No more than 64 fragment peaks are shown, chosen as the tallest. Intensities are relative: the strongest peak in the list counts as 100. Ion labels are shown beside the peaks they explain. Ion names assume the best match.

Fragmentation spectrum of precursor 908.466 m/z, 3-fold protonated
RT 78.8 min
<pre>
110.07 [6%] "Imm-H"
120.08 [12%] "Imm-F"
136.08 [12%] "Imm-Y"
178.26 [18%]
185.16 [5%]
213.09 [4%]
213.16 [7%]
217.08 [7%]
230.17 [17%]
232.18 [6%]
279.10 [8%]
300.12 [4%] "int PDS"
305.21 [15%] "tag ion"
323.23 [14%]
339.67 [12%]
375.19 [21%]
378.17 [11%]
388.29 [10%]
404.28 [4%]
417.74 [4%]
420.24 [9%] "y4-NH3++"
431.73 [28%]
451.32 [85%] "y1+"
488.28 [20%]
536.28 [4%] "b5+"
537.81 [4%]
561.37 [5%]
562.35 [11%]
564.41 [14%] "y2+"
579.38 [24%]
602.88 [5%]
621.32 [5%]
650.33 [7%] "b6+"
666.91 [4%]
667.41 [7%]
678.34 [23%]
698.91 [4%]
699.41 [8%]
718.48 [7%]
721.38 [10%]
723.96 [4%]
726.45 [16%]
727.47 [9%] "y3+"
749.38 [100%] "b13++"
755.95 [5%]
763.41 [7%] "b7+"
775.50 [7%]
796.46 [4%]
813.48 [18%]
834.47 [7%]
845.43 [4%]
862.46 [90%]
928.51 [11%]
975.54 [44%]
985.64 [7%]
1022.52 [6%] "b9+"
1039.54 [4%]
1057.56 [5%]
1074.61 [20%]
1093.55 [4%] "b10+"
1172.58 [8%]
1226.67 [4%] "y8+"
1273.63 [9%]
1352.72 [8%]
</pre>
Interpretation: HADVLNLC[+57.0215]VAQFEPDSAEYIK[+304.2071]
Conf.: 0.85
Other contenders: other (0.15)
Monoisotopic mass: 2722.3597 Da | Bonds covered: 9 of 20 | Protein match: Small ribosomal subunit protein mS22 (Mrps22, Q9CXW2) | Position in protein: 223-243 | Species: Mus musculus | Neutral mass: 2722.376 Da | Stretches of unproven order: H1-L5, C8-V9, Q11-E13, P14-E18

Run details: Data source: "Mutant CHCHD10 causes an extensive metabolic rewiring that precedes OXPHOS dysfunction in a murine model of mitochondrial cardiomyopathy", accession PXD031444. The analysed material came from Mus musculus. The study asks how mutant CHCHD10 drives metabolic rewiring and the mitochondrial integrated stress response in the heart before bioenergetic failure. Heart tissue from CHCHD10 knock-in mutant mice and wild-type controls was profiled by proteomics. Sample details: material: heart. Enzyme used for proteolysis: trypsin. Run on Orbitrap Fusion Lumos, fragmented with HCD.